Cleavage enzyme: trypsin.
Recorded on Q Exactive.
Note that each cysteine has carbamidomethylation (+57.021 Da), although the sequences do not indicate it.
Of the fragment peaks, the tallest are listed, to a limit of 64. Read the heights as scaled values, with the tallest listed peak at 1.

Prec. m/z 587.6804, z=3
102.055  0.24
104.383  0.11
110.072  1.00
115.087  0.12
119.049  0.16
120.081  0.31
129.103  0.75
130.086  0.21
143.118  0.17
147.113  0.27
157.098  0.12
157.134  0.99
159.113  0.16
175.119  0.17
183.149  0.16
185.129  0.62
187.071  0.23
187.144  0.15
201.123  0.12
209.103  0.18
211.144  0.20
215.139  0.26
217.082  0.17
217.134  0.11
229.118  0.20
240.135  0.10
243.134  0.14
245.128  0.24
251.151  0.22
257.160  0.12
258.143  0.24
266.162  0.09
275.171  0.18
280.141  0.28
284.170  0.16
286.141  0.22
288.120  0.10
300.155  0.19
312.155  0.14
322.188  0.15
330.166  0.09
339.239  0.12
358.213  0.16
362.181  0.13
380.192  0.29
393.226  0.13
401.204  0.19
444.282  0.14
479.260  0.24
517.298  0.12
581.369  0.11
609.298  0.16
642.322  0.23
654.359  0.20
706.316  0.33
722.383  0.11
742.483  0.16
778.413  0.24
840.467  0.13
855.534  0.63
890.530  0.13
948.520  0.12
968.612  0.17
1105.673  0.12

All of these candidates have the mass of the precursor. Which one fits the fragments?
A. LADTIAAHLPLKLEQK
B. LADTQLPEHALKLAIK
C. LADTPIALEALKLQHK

Candidate A, LADTIAAHLPLKLEQK.

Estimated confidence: confident
Peak annotations:
102.055  imm(E)
110.072  imm(H)
129.103  y1-18
130.086  y1-17
147.113  y1
157.134  a2
185.129  b2
257.160  y2-18
258.143  y2-17
275.171  y2
280.141  int(AAH)
288.120  int(ADT)
300.155  b3
312.155  int(DTI-18)
322.188  int(AHL)
330.166  int(DTI)
339.239  int(PLK)
393.226  int(IAAH)
401.204  b4
517.298  y4
581.369  int(PLKLE)
855.534  y7
968.612  y8
1105.673  y9